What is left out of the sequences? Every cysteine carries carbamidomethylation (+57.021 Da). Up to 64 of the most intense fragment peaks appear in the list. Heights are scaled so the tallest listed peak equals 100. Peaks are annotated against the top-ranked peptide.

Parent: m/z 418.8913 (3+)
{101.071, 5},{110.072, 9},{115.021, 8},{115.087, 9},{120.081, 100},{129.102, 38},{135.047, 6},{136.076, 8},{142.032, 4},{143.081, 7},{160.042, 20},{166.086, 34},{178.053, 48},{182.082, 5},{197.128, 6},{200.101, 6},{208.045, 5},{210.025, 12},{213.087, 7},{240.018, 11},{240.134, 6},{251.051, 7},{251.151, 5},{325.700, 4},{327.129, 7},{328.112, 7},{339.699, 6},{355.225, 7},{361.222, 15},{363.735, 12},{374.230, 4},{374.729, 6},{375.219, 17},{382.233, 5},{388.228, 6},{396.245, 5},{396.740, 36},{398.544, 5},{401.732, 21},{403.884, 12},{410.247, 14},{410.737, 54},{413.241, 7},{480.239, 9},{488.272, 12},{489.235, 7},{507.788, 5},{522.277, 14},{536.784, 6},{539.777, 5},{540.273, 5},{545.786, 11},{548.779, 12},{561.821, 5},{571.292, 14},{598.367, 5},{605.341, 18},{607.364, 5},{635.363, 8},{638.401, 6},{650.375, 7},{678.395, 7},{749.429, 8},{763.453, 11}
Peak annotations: 166.086 = y1 +F | 571.292 = y9^2 | 251.151 = b2 +IH | 522.277 = b4 +RD | 635.363 = b5 +I | 763.453 = b6 +K | 382.233 = b6^2 | 488.272 = b8^2 +PD | 536.784 = b9-17^2 | 607.364 = a5 | 327.129 = PDN internal | 110.072 = immonium H | 120.081 = immonium F
Leading candidate: IHRDIKPDNF
Assignment confidence: fair, 70%
Other contenders: LHRDIKPDNF, speculative, 25%
I/L variants: identical fragment masses.
Observed mass: 1253.652 Da

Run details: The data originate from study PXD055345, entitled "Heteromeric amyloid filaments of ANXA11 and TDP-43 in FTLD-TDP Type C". The sample analysed here came from Homo sapiens. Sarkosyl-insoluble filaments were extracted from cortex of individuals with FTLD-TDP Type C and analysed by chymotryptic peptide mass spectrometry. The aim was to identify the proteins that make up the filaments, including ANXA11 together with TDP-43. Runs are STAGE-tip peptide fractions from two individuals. The sample: material: prefrontal cortex, sarkosyl-insoluble filament extract; clinical group: FTLD-TDP type C; extract: sarkosyl-insoluble, chymotrypsin digest; fraction: 2. Proteins were proteolysed with chymotrypsin. Measured on Q Exactive Plus (HCD).